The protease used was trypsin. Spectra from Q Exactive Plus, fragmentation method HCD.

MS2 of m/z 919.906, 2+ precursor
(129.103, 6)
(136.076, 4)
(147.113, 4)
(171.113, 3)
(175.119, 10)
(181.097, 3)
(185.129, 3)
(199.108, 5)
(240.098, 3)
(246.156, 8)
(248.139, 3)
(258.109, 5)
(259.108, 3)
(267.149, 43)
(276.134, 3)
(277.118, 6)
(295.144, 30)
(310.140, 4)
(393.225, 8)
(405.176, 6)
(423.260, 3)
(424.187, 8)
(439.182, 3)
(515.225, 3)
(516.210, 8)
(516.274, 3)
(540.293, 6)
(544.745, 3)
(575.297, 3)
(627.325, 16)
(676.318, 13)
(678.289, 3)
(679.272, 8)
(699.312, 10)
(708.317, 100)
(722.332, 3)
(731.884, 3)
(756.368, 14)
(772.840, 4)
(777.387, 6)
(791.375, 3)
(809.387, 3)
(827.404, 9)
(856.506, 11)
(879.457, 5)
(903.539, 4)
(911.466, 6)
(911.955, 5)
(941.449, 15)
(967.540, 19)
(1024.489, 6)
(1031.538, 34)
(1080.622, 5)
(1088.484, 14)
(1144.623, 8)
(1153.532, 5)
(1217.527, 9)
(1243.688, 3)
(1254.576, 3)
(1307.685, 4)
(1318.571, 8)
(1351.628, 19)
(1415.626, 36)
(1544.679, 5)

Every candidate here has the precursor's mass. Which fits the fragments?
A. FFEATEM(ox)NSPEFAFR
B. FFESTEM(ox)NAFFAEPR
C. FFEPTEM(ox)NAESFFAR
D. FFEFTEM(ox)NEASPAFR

C. Count of matched b and y ions: 9 for A, 7 for B, 18 for C and 9 for D.

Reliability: secure, 99%
Annotated peaks:
| m/z | ion |
|---|---|
| 171.11 | int. PT-CO |
| 175.12 | y1 |
| 181.10 | int. PT-H2O |
| 199.11 | int. PT |
| 246.16 | y2 |
| 259.11 | int. FE-H2O |
| 267.15 | a2 |
| 277.12 | int. FE |
| 295.14 | b2 |
| 393.23 | y3 |
| 424.19 | b3 |
| 540.29 | y4 |
| 544.75 | y9^2 |
| 627.33 | y5 |
| 676.32 | y12-CH4SO^2 |
| 699.31 | y12-H2O^2 |
| 708.32 | y12^2 |
| 756.37 | y6 |
| 772.84 | y13^2 |
| 809.39 | y7-H2O |
| 827.40 | y7 |
| 941.45 | y8 |
| 1024.49 | y9-CH4SO |
| 1088.48 | y9 |
| 1153.53 | y10-CH4SO |
| 1217.53 | y10 |
| 1254.58 | y11-CH4SO |
| 1318.57 | y11 |
| 1351.63 | y12-CH4SO |
| 1415.63 | y12 |
| 1544.68 | y13 |
Another precursor seems to contribute: QFEQYLPLVM(ox)GPVM(ox)R, charge 2, m/z 920.46; its peaks: b2 276.13, b3 405.18, y5 575.30, y6 722.33, y9 1031.54, y10 1144.62, y11 1307.69